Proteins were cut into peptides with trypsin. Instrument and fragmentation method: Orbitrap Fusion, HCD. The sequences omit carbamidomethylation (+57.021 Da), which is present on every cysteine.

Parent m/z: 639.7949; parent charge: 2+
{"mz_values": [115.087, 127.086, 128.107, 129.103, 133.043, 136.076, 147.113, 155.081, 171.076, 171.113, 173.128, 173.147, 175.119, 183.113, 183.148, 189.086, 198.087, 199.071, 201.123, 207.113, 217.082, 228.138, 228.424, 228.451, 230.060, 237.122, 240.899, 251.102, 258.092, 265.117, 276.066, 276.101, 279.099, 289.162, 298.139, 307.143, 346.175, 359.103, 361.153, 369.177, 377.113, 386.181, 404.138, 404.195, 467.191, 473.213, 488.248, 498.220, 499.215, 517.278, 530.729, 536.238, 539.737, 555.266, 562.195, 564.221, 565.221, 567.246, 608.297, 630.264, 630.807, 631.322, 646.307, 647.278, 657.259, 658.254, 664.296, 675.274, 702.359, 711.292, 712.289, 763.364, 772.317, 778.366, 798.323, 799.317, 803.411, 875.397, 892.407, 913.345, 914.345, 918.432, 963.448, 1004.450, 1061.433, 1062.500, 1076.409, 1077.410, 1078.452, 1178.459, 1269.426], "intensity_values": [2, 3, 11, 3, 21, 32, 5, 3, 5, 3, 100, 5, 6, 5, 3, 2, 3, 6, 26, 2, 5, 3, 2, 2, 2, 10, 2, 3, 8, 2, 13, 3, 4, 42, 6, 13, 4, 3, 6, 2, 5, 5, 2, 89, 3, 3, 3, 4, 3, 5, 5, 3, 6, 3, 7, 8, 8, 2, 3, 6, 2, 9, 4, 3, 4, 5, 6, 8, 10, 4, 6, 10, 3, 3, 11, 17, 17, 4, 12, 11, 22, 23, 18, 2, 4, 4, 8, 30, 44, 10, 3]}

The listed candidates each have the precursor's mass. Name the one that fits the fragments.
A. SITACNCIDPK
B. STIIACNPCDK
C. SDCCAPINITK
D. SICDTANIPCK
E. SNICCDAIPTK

Answer: D
Matched ions (b and y): 5 for A, 2 for B, 1 for C, 13 for D and 1 for E.

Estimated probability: 0.99
Peak labels: 147.113 y1 +K, 307.143 y2 +C, 404.195 y3 +P, 517.278 y4 +I, 631.322 y5 +N, 702.359 y6 +A, 803.411 y7 +T, 918.432 y8 +D, 1078.452 y9 +C, 539.737 y9^2, 201.123 b2 +SI, 361.153 b3 +C, 875.397 b8, 129.103 y1-H2O, 1061.433 y9-NH3, 530.729 y9-H2O^2, 183.113 b2-H2O, 630.264 b6-H2O, 173.128 a2, 189.086 int. DT-CO, 199.071 int. DT-H2O, 217.082 int. DT, 258.092 int. PC, 276.066 int. CD, 359.103 int. CDT-H2O, 377.113 int. CDT, 133.043 immonium C(cam)